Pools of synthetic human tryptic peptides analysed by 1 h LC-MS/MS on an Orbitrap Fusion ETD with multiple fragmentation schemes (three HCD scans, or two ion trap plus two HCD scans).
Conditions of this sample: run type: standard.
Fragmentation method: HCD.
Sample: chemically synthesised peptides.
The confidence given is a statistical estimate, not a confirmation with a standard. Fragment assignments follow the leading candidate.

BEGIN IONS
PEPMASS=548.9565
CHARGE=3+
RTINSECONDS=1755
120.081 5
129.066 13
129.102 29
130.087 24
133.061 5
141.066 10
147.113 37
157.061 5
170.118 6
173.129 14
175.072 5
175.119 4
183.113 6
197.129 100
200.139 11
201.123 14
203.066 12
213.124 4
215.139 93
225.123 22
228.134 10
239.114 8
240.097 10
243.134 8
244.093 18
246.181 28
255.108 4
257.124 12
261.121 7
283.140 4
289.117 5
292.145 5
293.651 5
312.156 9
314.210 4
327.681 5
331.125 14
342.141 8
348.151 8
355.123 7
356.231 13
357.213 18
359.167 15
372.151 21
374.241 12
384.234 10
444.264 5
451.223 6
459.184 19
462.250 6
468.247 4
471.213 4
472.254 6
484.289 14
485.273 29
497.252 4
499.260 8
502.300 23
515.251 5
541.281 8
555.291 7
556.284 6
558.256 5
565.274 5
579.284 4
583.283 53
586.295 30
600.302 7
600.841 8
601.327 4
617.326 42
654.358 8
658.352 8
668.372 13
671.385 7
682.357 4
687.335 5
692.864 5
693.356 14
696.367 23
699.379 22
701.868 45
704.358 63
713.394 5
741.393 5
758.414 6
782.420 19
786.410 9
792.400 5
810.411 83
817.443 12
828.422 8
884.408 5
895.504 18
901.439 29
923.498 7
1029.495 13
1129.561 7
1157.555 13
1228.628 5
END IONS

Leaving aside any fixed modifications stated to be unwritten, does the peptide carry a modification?
No, there is none to report.

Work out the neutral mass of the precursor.
1643.848 Da; that is (m/z − 1.00728) times 3.

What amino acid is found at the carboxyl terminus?
Residue: lysine (K).

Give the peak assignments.
147.113,y1 +K
246.181,y2 +V
374.241,y3 +Q
502.300,y4 +Q
617.326,y5 +D
704.358,y6 +S
817.443,y7 +L
600.841,y10^2 +RLN
658.352,y11^2 +D
701.868,y12^2 +S
468.247,y12^3
758.414,y13^2 +L
243.134,b2 +EL
828.422,b7
129.102,y1-H2O
130.087,y1-NH3
356.231,y3-H2O
357.213,y3-NH3
484.289,y4-H2O
485.273,y4-NH3
600.302,y5-NH3
687.335,y6-NH3
692.864,y12-H2O^2
693.356,y12-NH3^2
225.123,b2-H2O
312.156,b3-H2O
583.283,b5-H2O
292.145,b5-H2O^2
696.367,b6-H2O
810.411,b7-H2O
923.498,b8-H2O
462.250,b8-H2O^2
215.139,a2
173.129,int(LS-CO)
175.072,int(SD-CO)
183.113,int(LS-H2O)
200.139,int(LN-CO)
201.123,int(LS)
203.066,int(SD)
228.134,int(LN)
244.093,int(DQ)
257.124,int(QQ)
331.125,int(SDQ)
359.167,int(SDR)
372.151,int(DQQ)
384.234,int(RLN)
459.184,int(SDQQ)
472.254,int(LSDR)
499.260,int(DRLN)

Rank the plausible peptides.
ELSDRLNLSDQQVK
Assignment confidence: 0.99